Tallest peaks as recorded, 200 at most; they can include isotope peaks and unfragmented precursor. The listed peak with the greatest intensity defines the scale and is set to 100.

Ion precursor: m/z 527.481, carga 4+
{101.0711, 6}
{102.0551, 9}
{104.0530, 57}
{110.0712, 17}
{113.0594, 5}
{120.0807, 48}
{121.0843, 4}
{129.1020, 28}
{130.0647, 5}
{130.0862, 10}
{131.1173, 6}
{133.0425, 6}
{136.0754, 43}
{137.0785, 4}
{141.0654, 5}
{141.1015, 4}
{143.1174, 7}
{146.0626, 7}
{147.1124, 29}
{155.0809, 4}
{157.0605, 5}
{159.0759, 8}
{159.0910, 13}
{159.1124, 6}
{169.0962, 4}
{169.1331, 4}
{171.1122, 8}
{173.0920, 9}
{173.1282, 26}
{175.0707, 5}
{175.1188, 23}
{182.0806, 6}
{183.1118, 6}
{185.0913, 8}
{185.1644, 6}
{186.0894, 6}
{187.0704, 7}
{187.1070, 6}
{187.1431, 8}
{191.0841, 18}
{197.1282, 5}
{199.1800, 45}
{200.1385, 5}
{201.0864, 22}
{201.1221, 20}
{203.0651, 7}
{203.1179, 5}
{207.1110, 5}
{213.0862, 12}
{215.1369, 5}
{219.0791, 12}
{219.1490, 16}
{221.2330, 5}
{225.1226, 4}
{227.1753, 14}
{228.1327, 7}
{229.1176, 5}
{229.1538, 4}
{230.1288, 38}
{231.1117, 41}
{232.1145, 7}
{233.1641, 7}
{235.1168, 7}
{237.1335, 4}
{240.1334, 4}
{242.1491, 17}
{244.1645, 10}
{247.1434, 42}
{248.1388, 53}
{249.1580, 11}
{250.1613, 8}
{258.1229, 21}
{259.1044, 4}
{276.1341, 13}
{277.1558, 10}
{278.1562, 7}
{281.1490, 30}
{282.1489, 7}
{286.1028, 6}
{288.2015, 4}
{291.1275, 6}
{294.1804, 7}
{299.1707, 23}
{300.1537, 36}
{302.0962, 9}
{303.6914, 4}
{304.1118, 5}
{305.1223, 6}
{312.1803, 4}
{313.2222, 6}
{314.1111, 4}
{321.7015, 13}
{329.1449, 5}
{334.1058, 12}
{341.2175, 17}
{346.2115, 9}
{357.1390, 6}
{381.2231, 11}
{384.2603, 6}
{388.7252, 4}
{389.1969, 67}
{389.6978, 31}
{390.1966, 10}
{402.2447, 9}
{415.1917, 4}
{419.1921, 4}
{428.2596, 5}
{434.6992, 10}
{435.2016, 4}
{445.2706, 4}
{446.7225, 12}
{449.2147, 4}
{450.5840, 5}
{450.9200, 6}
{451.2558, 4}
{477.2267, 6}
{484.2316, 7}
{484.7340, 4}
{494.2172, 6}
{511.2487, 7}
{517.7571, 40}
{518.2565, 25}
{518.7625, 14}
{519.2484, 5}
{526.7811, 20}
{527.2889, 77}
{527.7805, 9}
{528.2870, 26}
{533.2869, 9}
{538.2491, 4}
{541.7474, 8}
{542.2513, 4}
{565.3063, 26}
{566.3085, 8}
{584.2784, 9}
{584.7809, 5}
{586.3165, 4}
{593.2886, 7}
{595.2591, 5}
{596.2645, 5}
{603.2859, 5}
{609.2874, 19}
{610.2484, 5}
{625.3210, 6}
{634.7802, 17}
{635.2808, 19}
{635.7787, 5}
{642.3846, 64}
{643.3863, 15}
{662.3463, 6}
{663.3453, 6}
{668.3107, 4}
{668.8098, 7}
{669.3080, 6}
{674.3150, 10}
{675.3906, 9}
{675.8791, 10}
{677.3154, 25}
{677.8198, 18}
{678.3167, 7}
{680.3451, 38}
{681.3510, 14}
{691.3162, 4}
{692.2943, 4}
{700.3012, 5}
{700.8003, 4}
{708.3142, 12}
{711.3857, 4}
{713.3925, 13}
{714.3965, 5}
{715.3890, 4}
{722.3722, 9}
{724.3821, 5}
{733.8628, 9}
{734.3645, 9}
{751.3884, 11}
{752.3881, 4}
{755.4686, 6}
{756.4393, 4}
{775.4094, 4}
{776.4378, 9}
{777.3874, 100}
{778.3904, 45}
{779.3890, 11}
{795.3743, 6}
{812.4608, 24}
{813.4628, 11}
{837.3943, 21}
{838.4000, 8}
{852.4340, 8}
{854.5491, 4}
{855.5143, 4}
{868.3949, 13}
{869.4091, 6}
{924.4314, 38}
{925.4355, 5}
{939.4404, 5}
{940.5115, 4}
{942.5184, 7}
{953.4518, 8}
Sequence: DPHVC[Carbamidomethyl]VMGEDVGHYGGSYK
Match probability: 99%
Modifications: carbamidomethylation on C5
Calculated mass: 2105.8935 Da
Matched intensity: 15%
Bonds covered: 11 of 18
Precursor neutral mass: 2105.895 Da
Stretches of unproven order: D1-P2, H3-V4, G8-E9, G12-H13, G15-Y18
Marked peaks: 104.05 -> Imm-M, 136.08 -> Imm-Y, 147.11 -> y1, 129.10 -> y1-H2O, 635.28 -> y12++ isotope, 634.78 -> y12++, 110.07 -> Imm-H, 868.39 -> y8, 708.31 -> b6, 213.09 -> b2, 130.09 -> y1-NH3, 674.32 -> y6, 434.70 -> y8++, 102.06 -> Imm-E, 185.09 -> a2, 541.75 -> y10++, 484.23 -> y9++, 511.25 -> y5, 133.04 -> Imm-C(cam), 305.12 -> b5++, 494.22 -> y5-NH3, 635.78 -> y12++ 2nd isotope, 700.30 -> y13++, 329.14 -> y6-NH3++, 137.08 -> Imm-Y isotope, 449.21 -> b4, 484.73 -> y9++ isotope, 542.25 -> y10++ isotope, 435.20 -> y8++ isotope, 700.80 -> y13++ isotope

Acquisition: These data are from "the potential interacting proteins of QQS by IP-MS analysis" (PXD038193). The sample derives from Arabidopsis thaliana. Conditions of this sample: material: anthers; time: flower stage 12-15; genotype: QQS overexpression (35S:QQS-Flag); extract: anti-FLAG immunoprecipitation. Digestion enzyme: trypsin. Acquisition details: instrument LTQ, fragmentation HCD.